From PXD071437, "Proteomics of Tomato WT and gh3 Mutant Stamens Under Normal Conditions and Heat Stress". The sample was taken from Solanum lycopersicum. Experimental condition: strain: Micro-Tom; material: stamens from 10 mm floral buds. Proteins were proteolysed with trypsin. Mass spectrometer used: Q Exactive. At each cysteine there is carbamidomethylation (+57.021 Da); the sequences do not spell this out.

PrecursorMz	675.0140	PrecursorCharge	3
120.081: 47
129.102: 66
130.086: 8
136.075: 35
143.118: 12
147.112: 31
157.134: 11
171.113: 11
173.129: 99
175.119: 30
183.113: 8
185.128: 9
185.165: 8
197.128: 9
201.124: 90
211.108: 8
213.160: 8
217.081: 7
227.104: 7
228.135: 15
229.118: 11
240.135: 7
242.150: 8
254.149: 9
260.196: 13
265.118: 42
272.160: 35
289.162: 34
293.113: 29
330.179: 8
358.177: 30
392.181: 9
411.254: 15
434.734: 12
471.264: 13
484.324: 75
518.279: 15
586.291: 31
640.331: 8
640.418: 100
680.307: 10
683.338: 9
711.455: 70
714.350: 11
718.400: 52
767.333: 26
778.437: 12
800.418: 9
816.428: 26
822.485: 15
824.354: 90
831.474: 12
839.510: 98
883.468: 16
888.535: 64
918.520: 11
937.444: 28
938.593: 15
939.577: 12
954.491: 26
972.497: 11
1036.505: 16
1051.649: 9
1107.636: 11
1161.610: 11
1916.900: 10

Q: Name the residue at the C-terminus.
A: Lysine, K.

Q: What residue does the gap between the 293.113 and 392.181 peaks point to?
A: The difference is 99.068, which corresponds to valine (V), residue mass 99.068.

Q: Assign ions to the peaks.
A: 147.112 [y1 +K], 260.196 [y2 +L], 518.279 [y4 +EE], 718.400 [y6 +SI], 831.474 [y7 +L], 918.520 [y8 +S], 1161.610 [y10 +DQ], 816.428 [y14++], 293.113 [b2 +EY], 392.181 [b3 +V], 586.291 [b5 +PP], 129.102 [y1-H2O], 130.086 [y1-NH3], 265.118 [a2], 136.075 [Imm-Y]

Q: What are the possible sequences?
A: EYVPPYLDQSLSIEELK (prob. 99%)
Apparently also in the isolation window: TVAITDQATALVQAGVPVIR/3 at m/z 675.06, with 175.119 [y1], 201.124 [b2], 272.160 [b3], 484.324 [y4], 640.418 [y6], 711.455 [y7], 800.418 [b8], 839.510 [y8], 972.497 [b10]